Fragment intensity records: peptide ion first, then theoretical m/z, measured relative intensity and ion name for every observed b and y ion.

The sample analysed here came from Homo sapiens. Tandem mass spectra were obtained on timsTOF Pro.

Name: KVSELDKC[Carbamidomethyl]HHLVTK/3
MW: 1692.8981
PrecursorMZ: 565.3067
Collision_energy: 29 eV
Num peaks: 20
228.17 36 b2
248.16 47 y2
347.23 30 y3
444.25 44 b4
460.31 28 y4
549.27 48 b9++
569.30 23 y9++
597.37 14 y5
617.80 31 b10++
625.84 41 y10++
672.36 30 b6
674.35 33 b11++
690.36 28 y11++
723.88 35 b12++
733.87 100 y12++
734.43 14 y6
783.41 94 y13++
800.45 46 b7
894.46 23 y7
1137.58 45 y9

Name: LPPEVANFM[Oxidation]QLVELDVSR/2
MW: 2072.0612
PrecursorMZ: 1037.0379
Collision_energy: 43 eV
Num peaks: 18
262.15 40 y2
308.20 44 b3
361.22 46 y3
437.24 22 b4
476.25 100 y4
536.31 43 b5
589.33 50 y5
607.34 42 b6
718.37 51 y6
721.39 36 b7
817.44 40 y7
930.53 37 y8
1015.49 61 b9
1058.58 48 y9
1205.62 27 y10
1355.70 33 b12
1466.73 34 y12
1537.77 9 y13

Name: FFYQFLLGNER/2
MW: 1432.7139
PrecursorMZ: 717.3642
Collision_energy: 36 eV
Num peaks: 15
295.14 73 b2
304.16 25 y2
418.20 31 y3
458.21 27 b3
475.23 100 y4
586.27 31 b4
588.31 59 y5
701.39 35 y6
733.33 25 b5
846.42 11 b6
848.46 57 y7
959.50 23 b7
976.52 29 y8
1139.58 19 y9
1286.65 12 y10

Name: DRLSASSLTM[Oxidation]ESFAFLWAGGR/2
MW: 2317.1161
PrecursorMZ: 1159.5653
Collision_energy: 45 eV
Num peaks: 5
543.29 64 b5
546.28 100 y5
1078.52 98 b10
1207.56 23 b11
1488.69 89 y13

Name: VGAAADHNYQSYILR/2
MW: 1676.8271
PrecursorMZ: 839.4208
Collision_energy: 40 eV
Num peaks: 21
228.13 61 b3
288.20 50 y2
299.17 75 b4
370.21 72 b5
401.29 60 y3
485.24 52 b6
564.35 62 y4
622.29 97 b7
651.38 100 y5
736.34 56 b8
779.44 75 y6
899.40 46 b9
942.50 24 y7
1027.46 59 b10
1056.55 55 y8
1114.49 23 b11
1193.61 72 y9
1308.63 20 y10
1379.67 22 y11
1450.71 34 y12
1503.72 35 b14

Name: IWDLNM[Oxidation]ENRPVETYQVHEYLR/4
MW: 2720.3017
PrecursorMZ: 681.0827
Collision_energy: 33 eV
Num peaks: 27
288.20 58 y2
300.17 57 b2
359.19 73 y5++
408.72 53 y6++
415.20 91 b3
451.27 84 y3
554.28 39 y8++
580.31 100 y4
604.81 30 y9++
669.33 40 y10++
717.37 85 y5
767.39 32 y12++
816.44 91 y6
845.44 51 y13++
902.46 23 y14++
944.49 67 y7
953.44 70 b15++
966.98 31 y15++
1040.50 81 y16++
1071.51 87 b17++
1097.52 45 y17++
1107.56 36 y8
1154.06 54 y18++
1188.55 27 b9
1208.61 19 y9
1211.58 54 y19++
1337.65 42 y10

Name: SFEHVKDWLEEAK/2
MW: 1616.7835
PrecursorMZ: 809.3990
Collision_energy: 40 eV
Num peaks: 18
218.15 58 y2
235.11 52 b2
347.19 81 y3
364.15 53 b3
476.24 69 y4
501.21 82 b4
589.32 9 y5
600.28 100 b5
728.37 29 b6
775.40 41 y6
843.40 20 b7
890.43 15 y7
1018.52 34 y8
1029.48 16 b8
1117.59 16 y9
1142.56 21 b9
1271.61 9 b10
1400.65 27 b11

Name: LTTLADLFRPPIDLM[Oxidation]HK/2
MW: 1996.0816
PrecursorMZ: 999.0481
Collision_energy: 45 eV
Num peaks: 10
284.17 79 y2
431.21 100 y3
500.31 58 b5
544.29 88 y4
615.33 84 b6
966.51 31 y8
1031.59 91 b9
1338.78 14 b12
1497.79 40 y12
1566.89 31 b14

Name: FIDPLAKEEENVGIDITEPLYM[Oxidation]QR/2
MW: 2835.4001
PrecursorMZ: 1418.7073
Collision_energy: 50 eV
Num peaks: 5
823.41 76 y6
1043.54 59 b9
1166.59 24 y9
1281.61 24 y10
1385.69 100 b12

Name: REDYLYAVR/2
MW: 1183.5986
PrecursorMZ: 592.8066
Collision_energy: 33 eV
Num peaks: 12
274.19 35 y2
286.15 16 b2
401.18 100 b3
508.29 36 y4
564.24 49 b4
677.33 49 b5
784.44 21 y6
840.39 52 b6
899.46 12 y7
911.43 32 b7
1010.49 19 b8
1028.50 11 y8